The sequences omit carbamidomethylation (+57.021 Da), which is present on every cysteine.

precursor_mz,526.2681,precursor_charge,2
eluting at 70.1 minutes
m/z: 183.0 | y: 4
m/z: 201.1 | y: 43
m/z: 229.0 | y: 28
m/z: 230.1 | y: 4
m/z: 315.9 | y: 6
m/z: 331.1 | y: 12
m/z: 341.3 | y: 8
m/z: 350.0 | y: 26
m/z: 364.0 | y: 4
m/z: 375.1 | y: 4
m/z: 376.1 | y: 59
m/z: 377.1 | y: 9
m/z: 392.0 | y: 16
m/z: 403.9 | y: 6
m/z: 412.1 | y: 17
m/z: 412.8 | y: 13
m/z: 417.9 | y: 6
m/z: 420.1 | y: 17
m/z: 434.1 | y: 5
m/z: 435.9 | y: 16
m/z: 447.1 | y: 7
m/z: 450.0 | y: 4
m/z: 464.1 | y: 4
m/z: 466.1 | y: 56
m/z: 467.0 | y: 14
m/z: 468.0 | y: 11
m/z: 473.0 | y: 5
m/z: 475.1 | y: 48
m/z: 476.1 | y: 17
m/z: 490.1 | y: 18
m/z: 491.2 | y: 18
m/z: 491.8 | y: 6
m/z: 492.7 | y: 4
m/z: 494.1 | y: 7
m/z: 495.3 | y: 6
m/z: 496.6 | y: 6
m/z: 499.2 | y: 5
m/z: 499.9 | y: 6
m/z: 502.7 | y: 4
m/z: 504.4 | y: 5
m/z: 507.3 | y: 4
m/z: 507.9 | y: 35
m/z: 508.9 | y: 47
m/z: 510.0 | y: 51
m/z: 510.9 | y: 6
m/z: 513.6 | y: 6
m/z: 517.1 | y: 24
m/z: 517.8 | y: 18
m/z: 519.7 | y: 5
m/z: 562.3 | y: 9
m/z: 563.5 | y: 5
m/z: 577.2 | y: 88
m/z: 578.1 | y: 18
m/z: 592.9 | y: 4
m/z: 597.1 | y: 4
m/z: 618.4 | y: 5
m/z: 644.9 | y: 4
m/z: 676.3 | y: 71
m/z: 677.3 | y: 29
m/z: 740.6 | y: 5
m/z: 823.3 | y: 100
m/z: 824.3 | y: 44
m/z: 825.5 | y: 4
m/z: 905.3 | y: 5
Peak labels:
375.1 → y3 +DLK
490.1 → y4 +N[Deamidated]
577.2 → y5 +S
676.3 → y6 +V
823.3 → y7 +F
412.1 → y7++
229.0 → b2 +DL
376.1 → b3 +F
475.1 → b4 +V
562.3 → b5 +S
677.3 → b6 +N[Deamidated]
905.3 → b8 +DL
201.1 → a2
447.1 → a4
517.1 → p-H2O++
377.1 → b3 isotope
476.1 → b4 isotope
578.1 → y5 isotope
824.3 → y7 isotope
Sequence: DLFVSN[Deamidated]DLK, 99%
Mass error: -1.6 ppm; Cleavages seen: 6 of 8; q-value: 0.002; From protein: Uncharacterized protein (A0A220K8M7); Precursor neutral mass: 1050.522 Da

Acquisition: The sample was prepared from Pieris rapae rapae. The sample: health: wild-caught adult male. Enzymatic digestion was performed using trypsin. Precursors were fragmented using CID; instrument: Orbitrap Fusion Lumos. Fragment tolerance: 0.5 m/z.